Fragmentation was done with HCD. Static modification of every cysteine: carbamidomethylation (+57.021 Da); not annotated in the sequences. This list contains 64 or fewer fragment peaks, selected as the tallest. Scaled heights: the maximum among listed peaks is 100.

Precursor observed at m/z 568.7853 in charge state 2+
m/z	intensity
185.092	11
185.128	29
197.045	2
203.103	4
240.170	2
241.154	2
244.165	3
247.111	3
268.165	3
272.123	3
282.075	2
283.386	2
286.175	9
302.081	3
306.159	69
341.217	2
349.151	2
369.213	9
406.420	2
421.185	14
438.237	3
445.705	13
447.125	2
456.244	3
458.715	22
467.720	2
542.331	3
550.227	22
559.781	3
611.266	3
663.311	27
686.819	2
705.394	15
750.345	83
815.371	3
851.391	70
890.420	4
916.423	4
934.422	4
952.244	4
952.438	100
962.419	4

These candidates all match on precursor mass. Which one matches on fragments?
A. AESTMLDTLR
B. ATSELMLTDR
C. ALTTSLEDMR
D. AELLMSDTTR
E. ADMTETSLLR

The peptide is ALTTSLEDMR (C).

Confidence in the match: high
Marked peaks: 185.092 (int. TT-H2O), 185.128 (b2), 203.103 (int. TT), 268.165 (b3-H2O), 286.175 (b3), 306.159 (y2), 369.213 (b4-H2O), 421.185 (y3), 456.244 (b5-H2O), 467.720 (y8-H2O^2+), 550.227 (y4), 559.781 (p-H2O^2+), 663.311 (y5), 750.345 (y6), 851.391 (y7), 934.422 (y8-H2O), 952.438 (y8)